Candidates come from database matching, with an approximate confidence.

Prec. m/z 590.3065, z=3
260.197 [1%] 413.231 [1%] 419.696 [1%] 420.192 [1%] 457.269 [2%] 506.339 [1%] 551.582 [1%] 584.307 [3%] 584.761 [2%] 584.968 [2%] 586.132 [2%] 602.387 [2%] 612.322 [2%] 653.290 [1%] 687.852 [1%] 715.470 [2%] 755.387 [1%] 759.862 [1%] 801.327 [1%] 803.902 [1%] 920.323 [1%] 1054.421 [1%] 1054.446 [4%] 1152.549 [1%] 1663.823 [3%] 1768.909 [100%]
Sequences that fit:
#1 KEHEQADSEIK(hib)QLK (35%)
Observed mass: 1767.898 Da
Marked peaks: 1768.909 = prec+; 1054.446 = b(9)+; 584.307 = prec-H2O+++; 602.387 = y(4)+; 715.470 = y(5)+; 457.269 = y(7)-H2O++; 260.197 = y(2)+; 687.852 = y(11)++

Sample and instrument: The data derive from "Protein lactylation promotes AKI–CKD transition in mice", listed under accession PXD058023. The sample comes from Mus musculus. Sample details: material: kidney. The digest was prepared with trypsin. Instrument of acquisition: timsTOF Pro. Fragment peaks have been charge-reduced to 1+ wherever their charge could be determined.